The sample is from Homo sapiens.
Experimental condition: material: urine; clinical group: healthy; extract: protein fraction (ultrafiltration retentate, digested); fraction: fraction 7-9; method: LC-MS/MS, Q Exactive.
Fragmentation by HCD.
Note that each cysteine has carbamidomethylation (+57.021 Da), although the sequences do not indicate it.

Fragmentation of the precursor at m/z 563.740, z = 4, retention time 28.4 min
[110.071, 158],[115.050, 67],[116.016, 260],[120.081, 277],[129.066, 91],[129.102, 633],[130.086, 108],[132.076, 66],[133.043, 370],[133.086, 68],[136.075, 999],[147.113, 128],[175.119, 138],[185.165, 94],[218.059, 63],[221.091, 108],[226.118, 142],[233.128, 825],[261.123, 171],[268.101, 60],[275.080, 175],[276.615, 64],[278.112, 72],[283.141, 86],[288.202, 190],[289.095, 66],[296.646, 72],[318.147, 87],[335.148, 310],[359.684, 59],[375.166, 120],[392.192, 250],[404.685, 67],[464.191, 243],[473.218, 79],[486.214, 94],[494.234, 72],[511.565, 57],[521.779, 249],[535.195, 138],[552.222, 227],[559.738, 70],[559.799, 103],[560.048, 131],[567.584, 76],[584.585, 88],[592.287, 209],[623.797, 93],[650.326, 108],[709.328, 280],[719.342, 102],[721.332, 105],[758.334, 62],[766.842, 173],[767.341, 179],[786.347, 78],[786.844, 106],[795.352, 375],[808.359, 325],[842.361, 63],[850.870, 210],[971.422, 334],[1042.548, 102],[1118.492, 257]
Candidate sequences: {"PYGGCQGN[Deamidated]GNKFYSEKECR": "very likely, 90%"}
PTMs: deamidation on N8 | Molecular formula: C94H138N28O33S2 | Calculated monoisotopic mass: 2250.9423 Da | Protein: Protein AMBP (AMBP, P02760) | Measured neutral mass: 2250.931 Da | Order not shown by the fragments: P1-Y2, G9-N10
Explained peaks: immonium Y 136.075, a2 233.128, y13^2 795.352, immonium C(cam) 133.043, y7 971.422, y6 808.359, y2 335.148, y11^2 709.328, immonium F 120.081, y8 1118.492, y3 464.191, y14-NH3^2 850.870, y4 592.287, y12^2+i 767.341, int GGC 275.080, y12^2 766.842, b2 261.123, y1 175.119, b5 535.195, b4 375.166, int YG 221.091, y13-NH3^2 786.844, y5 721.332, y7^2 486.214, y9^2 623.797, b3 318.147, y11^3 473.218, y13-H2O^2 786.347, y4^2 296.646, int YGG 278.112, y6^2 404.685, int GG 115.050, int CQ 289.095, int GC 218.059, y12-NH3^2 758.334, y12^3 511.565